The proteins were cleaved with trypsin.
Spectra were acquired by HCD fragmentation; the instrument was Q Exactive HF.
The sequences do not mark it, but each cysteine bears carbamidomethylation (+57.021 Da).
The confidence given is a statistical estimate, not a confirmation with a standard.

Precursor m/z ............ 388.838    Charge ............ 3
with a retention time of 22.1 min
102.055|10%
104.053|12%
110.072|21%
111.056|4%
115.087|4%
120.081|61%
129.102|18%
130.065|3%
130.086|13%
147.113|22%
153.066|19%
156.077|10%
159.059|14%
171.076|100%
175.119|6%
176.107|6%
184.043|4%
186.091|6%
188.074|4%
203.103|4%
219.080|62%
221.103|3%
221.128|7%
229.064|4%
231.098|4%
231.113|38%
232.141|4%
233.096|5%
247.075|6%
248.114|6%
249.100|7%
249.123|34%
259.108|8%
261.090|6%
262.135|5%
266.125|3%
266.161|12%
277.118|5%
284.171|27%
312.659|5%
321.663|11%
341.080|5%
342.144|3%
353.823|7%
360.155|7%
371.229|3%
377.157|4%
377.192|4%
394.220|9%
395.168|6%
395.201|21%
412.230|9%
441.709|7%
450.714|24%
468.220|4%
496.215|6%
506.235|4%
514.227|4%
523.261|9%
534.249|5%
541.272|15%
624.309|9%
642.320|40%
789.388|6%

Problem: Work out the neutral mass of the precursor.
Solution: 1163.492 Da, obtained as 3 × (m/z − 1.00728).

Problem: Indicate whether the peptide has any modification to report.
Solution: No.

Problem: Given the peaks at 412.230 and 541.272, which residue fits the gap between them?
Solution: The separation is 129.042, consistent with glutamate (E) at residue mass 129.043.

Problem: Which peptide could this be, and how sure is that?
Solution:
#1 DMEFTEQHK (0.99)

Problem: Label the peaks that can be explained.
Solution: a2 219.080, Imm-F 120.081, y5 642.320, int(FT-H2O) 231.113, int(FT) 249.123, y2 284.171, y7-H2O^2 450.714, y1 147.113, y6^2 395.201, Imm-H 110.072, y1-H2O 129.102, y4 541.272, y1-NH3 130.086, y2-H2O 266.161, Imm-M 104.053, y5^2 321.663, Imm-E 102.055, y5-H2O 624.309, y4-H2O 523.261, y3-H2O 394.220, y3 412.230, int(EF-H2O) 259.108, int(FT-CO) 221.128, y6 789.388, int(EQH) 395.168, int(ME) 261.090, b2 247.075, int(TEQH) 496.215, int(ME-CO) 233.096, y4-H2O^2 262.135, y5-H2O^2 312.659, int(EF) 277.118, int(TE) 231.098, int(TE-CO) 203.103, b2-H2O 229.064, int(EQH-H2O) 377.157, int(QH) 266.125

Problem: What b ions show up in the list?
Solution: b2.

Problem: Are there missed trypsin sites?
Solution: There are none.

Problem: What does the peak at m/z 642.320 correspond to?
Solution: Ion y5 is the peak at m/z 642.320: the last 5 residues (TEQHK), charge 1+.

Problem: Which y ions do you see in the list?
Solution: y1, y2, y3, y4, y5 and y6.